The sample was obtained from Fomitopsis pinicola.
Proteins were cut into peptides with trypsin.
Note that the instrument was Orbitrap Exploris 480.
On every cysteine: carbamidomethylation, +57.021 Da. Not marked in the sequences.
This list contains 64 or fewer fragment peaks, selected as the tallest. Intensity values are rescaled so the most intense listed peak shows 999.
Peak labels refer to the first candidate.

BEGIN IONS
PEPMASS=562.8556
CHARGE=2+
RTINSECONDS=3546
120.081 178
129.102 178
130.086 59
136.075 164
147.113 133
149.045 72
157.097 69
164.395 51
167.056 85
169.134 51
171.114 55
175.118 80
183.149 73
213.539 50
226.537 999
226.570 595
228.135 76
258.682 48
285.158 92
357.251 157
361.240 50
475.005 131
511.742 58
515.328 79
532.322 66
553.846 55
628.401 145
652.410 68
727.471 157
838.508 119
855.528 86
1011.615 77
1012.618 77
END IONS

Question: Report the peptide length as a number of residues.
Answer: Its length is 11 residues.

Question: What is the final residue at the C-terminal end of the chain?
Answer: Lysine (K)

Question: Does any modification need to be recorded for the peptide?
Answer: The answer is no.

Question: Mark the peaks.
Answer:
y1: 147.113
y3: 357.251
y5: 515.328
y6: 628.401
y7: 727.471
y8: 855.528
y10: 1011.615
b2: 171.114
y1-H2O: 129.102
y1-NH3: 130.086
y8-NH3: 838.508
precursor-H2O 2+: 553.846
internal GVQ: 285.158
y10 isotope: 1012.618

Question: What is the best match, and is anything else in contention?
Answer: LGVQVLGTPIK
Match confidence: confident, 99%
Next best: -